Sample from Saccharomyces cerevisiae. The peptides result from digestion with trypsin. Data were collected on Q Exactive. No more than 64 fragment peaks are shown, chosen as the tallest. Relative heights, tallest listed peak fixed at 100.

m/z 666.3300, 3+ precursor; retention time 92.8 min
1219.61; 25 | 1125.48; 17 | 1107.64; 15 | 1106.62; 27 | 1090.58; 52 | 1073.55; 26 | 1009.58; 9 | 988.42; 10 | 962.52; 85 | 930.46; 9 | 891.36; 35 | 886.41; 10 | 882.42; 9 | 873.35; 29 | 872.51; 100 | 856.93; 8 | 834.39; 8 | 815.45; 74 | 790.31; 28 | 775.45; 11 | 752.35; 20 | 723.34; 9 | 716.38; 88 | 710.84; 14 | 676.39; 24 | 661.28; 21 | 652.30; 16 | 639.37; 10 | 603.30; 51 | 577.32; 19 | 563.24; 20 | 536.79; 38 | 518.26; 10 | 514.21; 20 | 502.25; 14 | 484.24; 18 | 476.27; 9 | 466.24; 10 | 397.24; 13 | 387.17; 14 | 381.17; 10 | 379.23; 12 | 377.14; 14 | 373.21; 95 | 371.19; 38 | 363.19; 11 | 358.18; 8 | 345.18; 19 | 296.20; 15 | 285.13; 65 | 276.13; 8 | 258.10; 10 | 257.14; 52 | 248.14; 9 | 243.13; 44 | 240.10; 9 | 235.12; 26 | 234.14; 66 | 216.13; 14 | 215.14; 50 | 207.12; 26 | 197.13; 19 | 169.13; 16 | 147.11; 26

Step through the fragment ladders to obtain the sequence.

The neutral mass is 1995.968 Da for the 3+ precursor at m/z 666.3300.

Reading from the C-terminal end, the y series starts at water plus a proton (19.018):
y1 147.11: +128.09 = K
y2 234.14: +87.03 = S
y3 363.19: +129.05 = E
y4 476.27: +113.08 = L/I
y5 577.32: +101.05 = T
y6 676.39: +99.07 = V
y7 775.45: +99.06 = V
y8 872.51: +97.06 = P
y9 1009.58: +137.07 = H
y10 1106.62: +97.04 = P
End of the y ladder to MH+: 890.36 = an unassigned stretch

Series: b; read from: N-terminus; start: a proton (1.007):
b2 285.13: +284.12 = a gap (could be F + H, in either order)
b4 514.21: +229.08 = a gap (could be D + N, in either order)
b6 790.31: +276.10 = a gap (could be E + F, in either order)
b7 891.36: +101.05 = T
b8 988.42: +97.06 = P
b9 1125.48: +137.06 = H

These singly charged ions give only part of the sequence: [284.12 Da][229.08 Da][276.10 Da]TPHPVVTLESK. Any L could be I.

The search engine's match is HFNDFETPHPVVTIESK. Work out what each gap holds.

- HF: calculated 284.127, observed 284.12
- ND: calculated 229.070, observed 229.08
- FE: calculated 276.111, observed 276.10
Calculated mass 1995.969 Da; observed 1995.968 Da.

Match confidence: 99%
Annotation: 872.51 is y8, 234.14 is y2, 285.13 is b2, 257.14 is a2, 215.14 is internal TI, 891.36 is b7, 873.35 is b7-H2O, 790.31 is b6, 1106.62 is y10, 235.12 is internal PH, 147.11 is y1, 207.12 is internal PH-CO, 676.39 is y6, 563.24 is b9++, 752.35 is b13-H2O++, 514.21 is b4, 197.13 is internal PV, 577.32 is y5, 345.18 is y3-H2O, 1125.48 is b9, 169.13 is internal PV-CO, 296.20 is internal PVV, 216.13 is y2-H2O, 377.14 is internal FND, 710.84 is b12++, 397.24 is internal PVVT, 363.19 is y3, 775.45 is y7, 639.37 is internal PVVTIE, 988.42 is b8, 381.17 is b3-H2O, 476.27 is y4, 882.42 is b15++, 930.46 is y16++, 1009.58 is y9, 856.93 is y15++
Looks chimeric with: IEQFVITEPEK (2+, m/z 666.86): 243.13 is b2, 371.19 is b3, 373.21 is y3, 502.25 is y4, 518.26 is b4, 603.30 is y5, 716.38 is y6, 815.45 is y7, 962.52 is y8, 1090.58 is y9, 1219.61 is y10